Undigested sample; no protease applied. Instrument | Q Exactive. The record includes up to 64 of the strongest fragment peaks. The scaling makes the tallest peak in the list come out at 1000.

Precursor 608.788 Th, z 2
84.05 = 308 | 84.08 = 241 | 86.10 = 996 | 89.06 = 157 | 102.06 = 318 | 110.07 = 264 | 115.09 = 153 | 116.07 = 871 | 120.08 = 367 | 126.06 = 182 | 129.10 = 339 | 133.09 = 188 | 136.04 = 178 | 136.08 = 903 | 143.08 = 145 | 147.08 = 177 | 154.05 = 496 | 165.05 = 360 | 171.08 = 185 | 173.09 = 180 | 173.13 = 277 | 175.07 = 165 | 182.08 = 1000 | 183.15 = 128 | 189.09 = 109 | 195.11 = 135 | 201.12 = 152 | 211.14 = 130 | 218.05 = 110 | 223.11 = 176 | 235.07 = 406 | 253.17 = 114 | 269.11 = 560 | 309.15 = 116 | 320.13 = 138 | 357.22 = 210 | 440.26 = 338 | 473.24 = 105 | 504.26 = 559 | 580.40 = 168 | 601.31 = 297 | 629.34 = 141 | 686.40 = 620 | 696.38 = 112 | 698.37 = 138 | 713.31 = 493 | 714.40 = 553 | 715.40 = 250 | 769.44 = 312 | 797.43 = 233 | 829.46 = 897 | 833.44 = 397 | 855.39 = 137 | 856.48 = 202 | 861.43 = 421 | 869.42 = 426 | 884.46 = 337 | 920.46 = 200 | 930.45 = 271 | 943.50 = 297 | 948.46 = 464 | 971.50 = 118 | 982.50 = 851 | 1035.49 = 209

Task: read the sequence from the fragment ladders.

Precursor m/z 608.788 at 2+ works out to 1215.561 Da neutral mass.

y series (read from the C-terminus; start 19.018, water plus a proton):
y1 182.08: +163.06 = Y
y2 269.11: +87.03 = S
y ion 713.31: +444.20 = a stretch that the mass alone does not identify
y ion 869.42: +156.11 = R
y ion 982.50: +113.08 = L/I
Remainder from the last y ion to MH+: 234.07 = a gap, perhaps C + M, or M(+15.99) + S

b ladder, starting at 1.007 for a proton, read from the N-terminus:
b2 235.07: +234.06 = a gap, perhaps C + M, or M(+15.99) + S
b4 504.26: +269.19 = a gap, perhaps L/I + R
b5 601.31: +97.05 = P
b6 698.37: +97.06 = P
b7 861.43: +163.06 = Y
b8 948.46: +87.03 = S
b9 1035.49: +87.03 = S
Step from the last b ion to MH+ less water: 163.07 = Y

Putting the steps together: <gap 234.06>LRPPYSSY. This is not a full sequence. Each L may be isoleucine.

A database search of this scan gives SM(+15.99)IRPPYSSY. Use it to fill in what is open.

234.06: SM(+15.99), 234.067 by calculation
Calculated mass 1215.559 Da; observed 1215.561 Da.

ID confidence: very strong
Peak identities: L/I immonium (86.10), Y immonium (136.08), b2-CH4SO (171.08), y1 (182.08), b2 (235.07), y2 (269.11), b4-CH4SO (440.26), b4 (504.26), b5 (601.31), b6 (698.37), y6 (713.31), b7-CH4SO (797.43), a7 (833.44), b7 (861.43), y7 (869.42), b8-CH4SO (884.46), a8 (920.46), b8-H2O (930.45), b8 (948.46), b9-CH4SO (971.50), y8 (982.50), b9 (1035.49)